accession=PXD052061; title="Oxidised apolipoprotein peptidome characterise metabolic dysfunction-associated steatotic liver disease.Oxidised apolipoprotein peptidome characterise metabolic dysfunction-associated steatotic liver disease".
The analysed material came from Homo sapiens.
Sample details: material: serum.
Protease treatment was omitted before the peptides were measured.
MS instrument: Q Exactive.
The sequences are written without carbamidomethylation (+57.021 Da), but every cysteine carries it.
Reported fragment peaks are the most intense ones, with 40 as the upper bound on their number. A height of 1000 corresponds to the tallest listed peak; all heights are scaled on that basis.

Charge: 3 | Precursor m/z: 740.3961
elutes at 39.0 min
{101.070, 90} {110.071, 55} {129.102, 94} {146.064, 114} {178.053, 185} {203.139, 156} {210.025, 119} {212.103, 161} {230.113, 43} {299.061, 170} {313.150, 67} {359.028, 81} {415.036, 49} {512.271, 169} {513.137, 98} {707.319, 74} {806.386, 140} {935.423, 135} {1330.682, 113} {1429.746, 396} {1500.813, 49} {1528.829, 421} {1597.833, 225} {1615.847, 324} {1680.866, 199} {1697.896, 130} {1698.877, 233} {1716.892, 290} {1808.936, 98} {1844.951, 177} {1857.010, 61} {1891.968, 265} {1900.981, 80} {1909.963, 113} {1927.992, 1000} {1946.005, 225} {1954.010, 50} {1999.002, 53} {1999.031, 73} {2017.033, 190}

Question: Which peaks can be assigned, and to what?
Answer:
| m/z | ion |
|---|---|
| 101.07 | immonium Q |
| 203.14 | y2+ |
| 212.10 | TQ-H2O internal |
| 230.11 | TQ internal |
| 707.32 | b6+ |
| 806.39 | b7+ |
| 935.42 | b8+ |
| 1330.68 | b12+ |
| 1429.75 | b13+ |
| 1500.81 | a14+ |
| 1528.83 | b14+ |
| 1597.83 | b15-H2O+ |
| 1615.85 | b15+ |
| 1698.88 | b16-H2O+ |
| 1716.89 | b16+ |
| 1844.95 | b17+ |
| 1927.99 | b18-H2O+ |
| 1946.01 | b18+ |
| 1999.03 | b19-H2O+ |
| 2017.03 | b19+ |

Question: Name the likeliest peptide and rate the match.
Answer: KEACFAVEGPKLVVSTQTALA, probability 99%

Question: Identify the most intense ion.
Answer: Identity of m/z 1927.992: b18-H2O+ - the first 18 residues (KEACFAVEGPKLVVSTQT), charge 1+ after loss of water.

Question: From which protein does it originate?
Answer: Albumin (ALB, P02769, Bos taurus), residues 587 to 607.

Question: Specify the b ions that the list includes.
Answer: b6, b7, b8, b12, b13, b14, b15, b16, b17, b18 and b19.